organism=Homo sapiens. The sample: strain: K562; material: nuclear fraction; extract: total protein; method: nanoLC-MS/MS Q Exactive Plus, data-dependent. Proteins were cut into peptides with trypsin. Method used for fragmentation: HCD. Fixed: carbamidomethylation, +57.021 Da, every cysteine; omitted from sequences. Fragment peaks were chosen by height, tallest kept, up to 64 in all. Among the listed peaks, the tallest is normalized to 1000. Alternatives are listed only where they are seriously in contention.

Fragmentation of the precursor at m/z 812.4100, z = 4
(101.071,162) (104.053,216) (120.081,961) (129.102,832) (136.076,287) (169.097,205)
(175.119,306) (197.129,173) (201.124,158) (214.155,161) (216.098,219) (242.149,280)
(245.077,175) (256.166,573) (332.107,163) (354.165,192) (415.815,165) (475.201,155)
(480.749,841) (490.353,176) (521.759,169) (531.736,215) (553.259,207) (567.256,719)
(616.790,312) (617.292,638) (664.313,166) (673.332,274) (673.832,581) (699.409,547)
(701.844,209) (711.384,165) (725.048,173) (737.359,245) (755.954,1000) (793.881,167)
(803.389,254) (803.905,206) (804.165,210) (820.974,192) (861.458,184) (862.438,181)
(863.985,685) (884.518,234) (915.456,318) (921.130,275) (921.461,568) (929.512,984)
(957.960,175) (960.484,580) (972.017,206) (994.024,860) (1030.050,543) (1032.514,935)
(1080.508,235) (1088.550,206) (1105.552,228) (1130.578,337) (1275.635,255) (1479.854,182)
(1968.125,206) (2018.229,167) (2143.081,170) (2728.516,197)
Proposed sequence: QLEDPNGSFSNAEMSELSVAQKPEKLLER
Match confidence: fairly high
Molecular formula: C138H224N38O50S | Mass error: +7.2 ppm | Share of listed intensity explained: 35% | Protein: Zinc finger CCCH domain-containing protein 14 (ZC3H14, Q6PJT7) | Location: 572-600 | Observed mass: 3245.611 Da | Order taken from the database: Q1-L2, E3-D4, P5-N6, G7-A12, S15-E16, S18-K22, P23-E28
Labelled peaks:
- a1, 101.071
- imm. M, 104.053
- imm. F, 120.081
- y1, 175.119
- a2, 214.155
- b2, 242.149
- b3-NH3, 354.165
- y12++, 699.409
- y13++, 755.954
- y15++, 863.985
- y7, 884.518
- y25+++, 921.130
- y25+++ 13C, 921.461
- y16++, 929.512
- y17++, 994.024
- y23++, 1275.635